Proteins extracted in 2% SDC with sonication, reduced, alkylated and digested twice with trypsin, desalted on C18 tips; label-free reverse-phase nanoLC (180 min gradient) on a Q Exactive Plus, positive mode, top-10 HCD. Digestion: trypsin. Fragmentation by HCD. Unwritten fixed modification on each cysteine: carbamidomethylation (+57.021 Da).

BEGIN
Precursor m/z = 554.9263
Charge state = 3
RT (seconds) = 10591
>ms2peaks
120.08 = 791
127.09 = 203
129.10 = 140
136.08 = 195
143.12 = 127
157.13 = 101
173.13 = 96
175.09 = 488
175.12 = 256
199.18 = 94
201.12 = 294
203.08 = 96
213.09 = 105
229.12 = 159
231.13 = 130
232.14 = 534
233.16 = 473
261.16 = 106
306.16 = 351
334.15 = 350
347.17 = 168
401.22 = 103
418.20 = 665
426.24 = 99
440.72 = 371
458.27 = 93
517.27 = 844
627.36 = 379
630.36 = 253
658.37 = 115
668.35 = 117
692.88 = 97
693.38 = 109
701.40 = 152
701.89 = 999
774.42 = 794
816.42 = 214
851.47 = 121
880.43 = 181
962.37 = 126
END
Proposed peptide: AMTDDEALDALVADGR [99%]
Modified residues: none; Formula: C67H111N19O28S; Calculated mass: 1661.7567 Da; Precursor error: +0.2 ppm; Explained intensity: 34%; Bonds covered: 9 of 15; Neutral mass: 1661.757 Da; Order taken from the database: A1-M2, T3-L8
Annotated peaks: 175.09: a_2, 175.12: y_1, 203.08: b_2, 232.14: y_2, 347.17: y_3, 418.20: y_4, 517.27: y_5, 630.36: y_6, 701.40: y_7, 816.42: y_8, 962.37: b_9